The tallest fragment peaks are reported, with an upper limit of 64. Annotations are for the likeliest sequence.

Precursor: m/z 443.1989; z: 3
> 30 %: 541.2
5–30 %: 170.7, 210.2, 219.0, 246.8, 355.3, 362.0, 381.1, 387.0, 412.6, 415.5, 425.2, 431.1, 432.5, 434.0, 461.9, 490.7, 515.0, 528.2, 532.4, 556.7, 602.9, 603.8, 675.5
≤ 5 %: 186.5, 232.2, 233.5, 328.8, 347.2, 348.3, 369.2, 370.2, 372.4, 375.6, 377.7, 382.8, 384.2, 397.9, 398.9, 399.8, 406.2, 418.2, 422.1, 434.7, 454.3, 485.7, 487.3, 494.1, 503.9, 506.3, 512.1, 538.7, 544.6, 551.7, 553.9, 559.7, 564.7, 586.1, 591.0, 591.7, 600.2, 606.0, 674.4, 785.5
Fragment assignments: y7 2+ at 412.6 | y9 2+ at 490.7 | y10 2+ at 541.2 | b3 at 348.3 | y10-H2O 2+ at 532.4 | a2 at 219.0
First choice: DMTGVGMM[+15.9949]DAKR
Probability correct: 65%
Also possible: DMTGVGM[+15.9949]MDAKR [25%]
Source protein: Elongation factor Ts (tsf, A0A2T5IK99)

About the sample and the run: Sample from Trichococcus patagoniensis. The proteins had been digested by trypsin. MS2 spectra: CID, acquired on LTQ Orbitrap. Low-resolution MS/MS; allow 0.5 m/z on fragment masses.